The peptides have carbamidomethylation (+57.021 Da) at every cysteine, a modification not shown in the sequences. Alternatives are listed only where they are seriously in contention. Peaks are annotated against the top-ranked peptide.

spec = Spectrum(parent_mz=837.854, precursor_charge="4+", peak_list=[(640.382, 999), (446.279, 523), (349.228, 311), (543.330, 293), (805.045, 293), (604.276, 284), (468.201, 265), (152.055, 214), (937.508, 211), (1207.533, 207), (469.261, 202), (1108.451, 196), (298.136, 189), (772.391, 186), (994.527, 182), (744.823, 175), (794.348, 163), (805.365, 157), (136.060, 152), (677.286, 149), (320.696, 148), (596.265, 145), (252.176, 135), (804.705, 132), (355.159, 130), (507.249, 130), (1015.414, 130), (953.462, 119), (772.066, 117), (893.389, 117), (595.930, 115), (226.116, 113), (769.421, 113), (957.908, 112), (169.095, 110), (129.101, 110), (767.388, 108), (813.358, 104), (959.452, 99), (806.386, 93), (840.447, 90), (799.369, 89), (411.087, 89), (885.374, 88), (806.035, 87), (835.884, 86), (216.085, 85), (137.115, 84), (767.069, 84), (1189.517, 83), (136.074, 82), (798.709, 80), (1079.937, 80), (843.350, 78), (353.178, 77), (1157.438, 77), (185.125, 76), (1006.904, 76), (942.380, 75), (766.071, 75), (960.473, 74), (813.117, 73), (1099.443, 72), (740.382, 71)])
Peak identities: 252.176 = y2 +PK[Label:13C(6)15N(2)]; 349.228 = y3 +P; 446.279 = y4 +P; 543.330 = y5 +P; 640.382 = y6 +P; 320.696 = y6(2+); 769.421 = y7 +E; 840.447 = y8 +A; 937.508 = y9 +P; 469.261 = y9(2+); 994.527 = y10 +G; 353.178 = b3 +R[Label:13C(6)15N(4)]AD; 468.201 = b4 +D; 1207.533 = b10; 604.276 = b10(2+); 843.350 = b14(2+); 137.115 = y1-H2O; 1079.937 = y20-H3PO4(2+); 794.348 = b7-NH3; 960.473 = b8-NH3; 1189.517 = b10-H2O; 744.823 = b13-H3PO4(2+); 942.380 = b16-H3PO4(2+); 1006.904 = b17-H3PO4(2+); 1157.438 = b20-H3PO4(2+); 813.358 = precursor-H3PO4(4+); 169.095 = int(PA); 226.116 = int(GPA); 298.136 = int(PAE); 355.159 = int(EGPA)
Interpretation: R[Label:13C(6)15N(4)]ADDFPVR[Label:13C(6)15N(4)]DDPS[Phospho]DVT[Phospho]DEDEGPAEPPPPPK[Label:13C(6)15N(2)] [99%]
Mods: a heavy SILAC label on R1, a heavy SILAC label on R8, phosphorylation on S12, phosphorylation on T15 and a heavy SILAC label on K29 | Explained intensity: 58% | Backbone bonds with an ion: 13 of 28 | Species: Homo sapiens | Observed mass: 3347.387 Da | Stretches of unproven order: R1-D3, F5-D10, P11-V14, T15-E19, P28-K29

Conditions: The sample is from Homo sapiens. Instrument: Orbitrap Fusion.